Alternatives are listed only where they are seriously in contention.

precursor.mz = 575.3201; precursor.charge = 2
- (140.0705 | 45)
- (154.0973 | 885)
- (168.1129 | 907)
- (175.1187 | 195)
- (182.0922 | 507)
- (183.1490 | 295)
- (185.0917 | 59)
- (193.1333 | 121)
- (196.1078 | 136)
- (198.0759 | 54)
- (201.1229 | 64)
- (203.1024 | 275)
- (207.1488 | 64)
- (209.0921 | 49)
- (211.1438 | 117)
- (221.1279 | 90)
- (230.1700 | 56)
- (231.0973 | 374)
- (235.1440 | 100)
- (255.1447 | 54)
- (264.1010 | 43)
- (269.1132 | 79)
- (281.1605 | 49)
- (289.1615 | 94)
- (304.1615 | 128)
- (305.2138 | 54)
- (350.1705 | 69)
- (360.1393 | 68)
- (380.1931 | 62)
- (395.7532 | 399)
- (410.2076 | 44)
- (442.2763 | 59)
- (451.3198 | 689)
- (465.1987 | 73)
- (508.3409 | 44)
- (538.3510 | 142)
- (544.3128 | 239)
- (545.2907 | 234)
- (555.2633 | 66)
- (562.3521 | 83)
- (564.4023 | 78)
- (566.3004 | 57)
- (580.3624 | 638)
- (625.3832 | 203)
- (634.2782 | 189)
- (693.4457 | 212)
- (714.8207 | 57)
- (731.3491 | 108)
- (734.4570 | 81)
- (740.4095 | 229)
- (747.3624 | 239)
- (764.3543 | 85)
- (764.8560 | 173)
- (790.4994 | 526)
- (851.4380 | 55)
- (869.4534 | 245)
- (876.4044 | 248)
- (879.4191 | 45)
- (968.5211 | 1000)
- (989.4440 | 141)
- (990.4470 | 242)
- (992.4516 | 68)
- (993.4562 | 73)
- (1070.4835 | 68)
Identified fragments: 451.32 [y1 +K[TMTpro]] | 580.36 [y2 +E] | 693.45 [y3 +I] | 790.50 [y4 +P] | 395.75 [y4²⁺] | 231.10 [b2 +TE] | 360.14 [b3 +E] | 562.35 [y2-H2O] | 203.10 [a2] | 305.21 [cleaved tag]
First choice: TEEPIEK[TMTpro]
Match confidence: firm
Modified residues: a TMTpro tag on K7 | Elemental formula: C44[13C]7H85N9[15N]2O18 | Matched intensity: 27% | Protein match: Unconventional myosin-Va (Myo5a, Q99104) | Protein positions: 1140-1146 | Organism: Mus musculus | Precursor neutral mass: 1148.626 Da | Order not shown by the fragments: T1-E2

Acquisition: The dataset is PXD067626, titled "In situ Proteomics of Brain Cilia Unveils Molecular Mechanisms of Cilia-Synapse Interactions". Sample from Mus musculus. Conditions of this sample: extract: streptavidin-enriched biotinylated proteins; fraction: fraction 1. Digestion was done with trypsin. MS2 fragmentation method: HCD.